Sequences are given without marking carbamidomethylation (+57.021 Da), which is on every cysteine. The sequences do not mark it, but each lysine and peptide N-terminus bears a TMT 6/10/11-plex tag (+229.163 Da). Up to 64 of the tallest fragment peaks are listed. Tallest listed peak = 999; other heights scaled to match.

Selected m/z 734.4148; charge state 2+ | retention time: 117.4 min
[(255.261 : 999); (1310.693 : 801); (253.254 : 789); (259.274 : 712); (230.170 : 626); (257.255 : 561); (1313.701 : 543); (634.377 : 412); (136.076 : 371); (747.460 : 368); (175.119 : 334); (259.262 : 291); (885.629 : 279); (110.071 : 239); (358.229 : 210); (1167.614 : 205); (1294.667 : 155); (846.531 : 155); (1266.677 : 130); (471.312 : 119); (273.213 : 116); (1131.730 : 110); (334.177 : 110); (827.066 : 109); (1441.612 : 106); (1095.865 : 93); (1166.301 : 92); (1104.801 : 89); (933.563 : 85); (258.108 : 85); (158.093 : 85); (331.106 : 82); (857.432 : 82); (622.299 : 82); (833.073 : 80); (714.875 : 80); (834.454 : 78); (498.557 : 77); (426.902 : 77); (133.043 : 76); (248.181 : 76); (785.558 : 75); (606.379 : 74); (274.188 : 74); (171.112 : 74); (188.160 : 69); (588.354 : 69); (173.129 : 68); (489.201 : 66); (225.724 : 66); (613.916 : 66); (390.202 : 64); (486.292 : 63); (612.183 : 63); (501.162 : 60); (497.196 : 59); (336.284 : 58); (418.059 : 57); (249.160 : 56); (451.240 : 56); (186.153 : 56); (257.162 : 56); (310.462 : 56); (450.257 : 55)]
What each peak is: 133.043 [C(cam) immonium]; 136.076 [Y immonium]; 158.093 [y1-NH3]; 175.119 [y1]; 230.170 [intact tag]; 257.162 [y2-NH3]; 273.213 [a1]; 274.188 [y2]; 334.177 [int(GLY)]; 358.229 [b2]; 471.312 [b3]; 606.379 [a4]; 622.299 [y5]; 634.377 [b4]; 747.460 [b5]; 834.454 [y7]; 846.531 [b6]; 933.563 [b7]; 1167.614 [y10]
Peptide call: AGLYLVSCTVR [99%]
Modifications: only the fixed ones
Elemental formula: C62[13C]4H111N16[15N]O18S
Calculated mass: 1466.8118 Da
Share of listed intensity explained: 31%
Backbone bonds with an ion: 9 of 10

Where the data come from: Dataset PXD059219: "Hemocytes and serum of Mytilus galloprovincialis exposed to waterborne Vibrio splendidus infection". Source organism: Mytilus galloprovincialis. Digestion enzyme: trypsin. The data come from LTQ Orbitrap Elite.